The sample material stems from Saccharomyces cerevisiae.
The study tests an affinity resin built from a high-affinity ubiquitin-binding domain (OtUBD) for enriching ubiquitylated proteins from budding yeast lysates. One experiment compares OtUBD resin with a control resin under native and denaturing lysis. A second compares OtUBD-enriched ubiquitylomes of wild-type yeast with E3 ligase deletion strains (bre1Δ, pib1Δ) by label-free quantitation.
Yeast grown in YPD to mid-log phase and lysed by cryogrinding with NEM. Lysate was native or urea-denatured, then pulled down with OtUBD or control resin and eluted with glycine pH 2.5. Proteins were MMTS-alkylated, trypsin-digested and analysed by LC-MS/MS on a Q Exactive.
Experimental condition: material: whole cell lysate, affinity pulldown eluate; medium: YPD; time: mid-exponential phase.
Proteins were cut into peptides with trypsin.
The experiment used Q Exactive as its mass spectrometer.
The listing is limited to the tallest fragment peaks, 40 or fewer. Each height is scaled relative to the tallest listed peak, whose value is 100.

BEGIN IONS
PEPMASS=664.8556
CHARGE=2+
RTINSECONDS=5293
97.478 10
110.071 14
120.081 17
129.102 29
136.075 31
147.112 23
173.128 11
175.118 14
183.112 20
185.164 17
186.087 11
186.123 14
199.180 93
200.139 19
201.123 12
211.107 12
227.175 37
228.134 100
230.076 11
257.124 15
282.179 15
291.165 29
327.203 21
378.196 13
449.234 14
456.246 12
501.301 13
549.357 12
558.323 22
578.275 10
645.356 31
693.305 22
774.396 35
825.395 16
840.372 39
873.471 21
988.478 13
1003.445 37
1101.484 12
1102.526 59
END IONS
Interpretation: LLNDVESGPLSGK
Confidence in the match: 99%
Precursor error: -1.3 ppm | Intensity explained: 62% | Bond coverage: 8 of 12 | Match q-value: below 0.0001 | From protein: Outer mitochondrial transmembrane helix translocase (MSP1, P28737) | Location: 30-42 | Precursor neutral mass: 1327.697 Da
What each peak is:
  129.102 y1-H2O
  147.112 y1
  173.128 internal LS-CO
  183.112 internal LS-H2O
  186.123 y2-H2O
  199.180 a2
  200.139 internal LN-CO
  201.123 internal LS
  227.175 b2
  228.134 internal LN
  230.076 internal ND
  291.165 y3
  456.246 b4
  501.301 y5
  558.323 y6
  645.356 y7
  774.396 y8
  873.471 y9
  1102.526 y11